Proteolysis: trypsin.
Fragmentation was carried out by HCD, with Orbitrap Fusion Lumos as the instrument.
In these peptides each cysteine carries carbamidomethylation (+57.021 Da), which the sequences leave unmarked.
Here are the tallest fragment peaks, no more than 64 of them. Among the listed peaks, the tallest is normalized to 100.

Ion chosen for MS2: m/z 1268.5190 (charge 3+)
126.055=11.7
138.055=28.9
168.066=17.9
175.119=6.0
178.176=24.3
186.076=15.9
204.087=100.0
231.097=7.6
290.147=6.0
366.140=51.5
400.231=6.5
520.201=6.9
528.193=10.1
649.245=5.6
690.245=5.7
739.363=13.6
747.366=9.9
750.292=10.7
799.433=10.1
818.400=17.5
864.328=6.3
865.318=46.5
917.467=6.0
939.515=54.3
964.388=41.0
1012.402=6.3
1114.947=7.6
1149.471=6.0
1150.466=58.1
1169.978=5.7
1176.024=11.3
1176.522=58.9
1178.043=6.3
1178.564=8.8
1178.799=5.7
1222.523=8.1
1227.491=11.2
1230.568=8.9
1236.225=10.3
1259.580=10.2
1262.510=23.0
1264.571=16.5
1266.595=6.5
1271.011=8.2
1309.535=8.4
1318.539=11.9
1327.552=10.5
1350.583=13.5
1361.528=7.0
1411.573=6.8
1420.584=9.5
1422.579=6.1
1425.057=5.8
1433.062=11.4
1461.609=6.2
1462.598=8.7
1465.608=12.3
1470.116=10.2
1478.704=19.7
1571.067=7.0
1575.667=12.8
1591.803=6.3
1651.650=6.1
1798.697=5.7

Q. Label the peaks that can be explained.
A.
y(1) +R	175.119
y(2) +D	290.147
y(4) +DD	520.201
y(5) +Q(deam)	649.245
y(6) +T	750.292
y(7) +D	865.318
y(8) +V	964.388
y(9) +W	1150.466
y(11) +SL	1350.583
y(12) +D	1465.608
y(15) +M(ox)DA	1798.697
y(19)++	1114.947
b(2) +TE	231.097
b(11)	1361.528
b(12) +T	1462.598
b(13) +I	1575.667
b(20)++	1169.978
b(21)++ +D	1227.491
b(22)++ +S	1271.011
b(23)++ +L	1327.552
b(24)++ +W	1420.584
b(25)++ +V	1470.116
b(23)-H2O++	1318.539
b(24)-H2O++	1411.573
b(25)-NH3++	1461.609
precursor-H2O+++	1262.510

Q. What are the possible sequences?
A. TETYDDYKDETTIDDSIM(ox)DADSLWVDTQ(deam)DDDR - 0.98